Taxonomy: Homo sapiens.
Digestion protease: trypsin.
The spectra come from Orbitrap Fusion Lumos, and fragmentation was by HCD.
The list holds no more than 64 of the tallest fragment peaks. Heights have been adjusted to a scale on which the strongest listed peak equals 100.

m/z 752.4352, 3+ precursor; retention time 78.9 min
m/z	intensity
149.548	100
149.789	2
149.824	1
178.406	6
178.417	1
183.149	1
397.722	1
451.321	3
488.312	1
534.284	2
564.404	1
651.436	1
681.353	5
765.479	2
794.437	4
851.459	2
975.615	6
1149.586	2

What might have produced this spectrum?
(tmtpro)-NDFIGQSTIPLNSLK(tmtpro)
Chance of being right: 0.99
Also possible: none close

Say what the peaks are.
451.321	y1 +K(tmtpro)
564.404	y2 +L
651.436	y3 +S
765.479	y4 +N
975.615	y6 +PL
488.312	y6^2
534.284	b2 +(tmtpro)-ND
681.353	b3 +F
794.437	b4 +I
851.459	b5 +G
1149.586	b8-H2O

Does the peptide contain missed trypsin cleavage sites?
No.